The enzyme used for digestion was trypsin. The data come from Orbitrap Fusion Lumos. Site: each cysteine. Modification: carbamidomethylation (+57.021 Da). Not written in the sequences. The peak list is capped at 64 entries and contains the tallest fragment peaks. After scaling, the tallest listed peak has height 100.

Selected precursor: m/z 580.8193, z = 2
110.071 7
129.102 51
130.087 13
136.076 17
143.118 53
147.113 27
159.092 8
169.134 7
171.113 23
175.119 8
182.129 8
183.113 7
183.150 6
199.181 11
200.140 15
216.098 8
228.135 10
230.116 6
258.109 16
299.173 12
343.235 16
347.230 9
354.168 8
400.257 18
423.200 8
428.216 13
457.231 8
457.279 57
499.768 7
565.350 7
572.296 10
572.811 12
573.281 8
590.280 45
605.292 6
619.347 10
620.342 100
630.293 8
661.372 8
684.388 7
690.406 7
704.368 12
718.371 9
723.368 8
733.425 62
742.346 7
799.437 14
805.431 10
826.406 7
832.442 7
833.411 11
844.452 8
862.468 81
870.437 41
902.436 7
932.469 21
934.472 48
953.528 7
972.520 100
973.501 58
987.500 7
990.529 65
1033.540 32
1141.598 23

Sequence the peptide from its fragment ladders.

With a charge of 2+, the precursor at m/z 580.8193 amounts to 1159.624 Da as a neutral molecule.

y ladder, starting at 19.018 for water plus a proton, read from the C-terminus:
y1 147.113: +128.095 = K
y3 343.235: +196.122 = a gap, perhaps P + V
y4 400.257: +57.022 = G
y5 457.279: +57.022 = G
y6 620.342: +163.063 = Y
y7 733.425: +113.083 = L/I
y8 862.468: +129.043 = E
y9 990.529: +128.061 = Q
Going from the last y ion to the whole peptide (MH+): 170.10 = a gap, perhaps A + V, or G + L/I

Reading the b ions from the N-terminus, with a proton (1.007) as the start:
b2 171.113: +170.106 = a gap, perhaps A + V, or G + L/I
b3 299.173: +128.060 = Q
b4 428.216: +129.043 = E
b6 704.368: +276.152 = a gap, perhaps L/I + Y

That gives <gap 170.106>QELYGG<gap 196.122>K; these steps do not settle the rest. Read L as L or I.

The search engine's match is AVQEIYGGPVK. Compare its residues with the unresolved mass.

170.106 = AV (calculated 170.106)
196.122 = PV (calculated 196.121)
Its calculated mass is 1159.624 Da, and the precursor gives 1159.624.

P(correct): 99%
Ion assignments: 620.342 = y(6), 972.520 = y(9)-H2O, 862.468 = y(8), 990.529 = y(9), 733.425 = y(7), 973.501 = y(9)-NH3, 457.279 = y(5), 143.118 = a(2), 129.102 = y(1)-H2O, 147.113 = y(1), 171.113 = b(2), 400.257 = y(4), 136.076 = imm Y, 343.235 = y(3), 258.109 = int(QE), 200.140 = int(VQ-CO), 428.216 = b(4), 130.087 = y(1)-NH3, 299.173 = b(3), 704.368 = b(6), 228.135 = int(VQ), 844.452 = y(8)-H2O, 230.116 = int(QE-CO)
Likely also present: KVEDTLESLK/2 at m/z 581.32, with 347.230 = y(3), 690.406 = y(6), 805.431 = y(7), 934.472 = y(8), 1033.540 = y(9)